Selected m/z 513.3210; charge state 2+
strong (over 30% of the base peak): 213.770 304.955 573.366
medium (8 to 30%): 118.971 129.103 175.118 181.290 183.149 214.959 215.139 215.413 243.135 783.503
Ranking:
  IEPLLATLR (90%)
Modified residues: none; Cleavages seen: 3 of 8; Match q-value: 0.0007; Protein: Uncharacterized oxidoreductase Rv2298 (Rv2298, P9WQA7); Position in protein: 233-241; Protein's organism: Mycobacterium tuberculosis; Order not shown by the fragments: I1-E2, P3-L4, L5-L8
Marked peaks:
175.118  y1
215.139  a2
243.135  b2
573.366  y5
783.503  y7

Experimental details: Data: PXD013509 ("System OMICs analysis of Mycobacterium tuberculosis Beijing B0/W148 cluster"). organism=Mycobacterium tuberculosis. Proteolysis: trypsin. Source instrument: Q Exactive.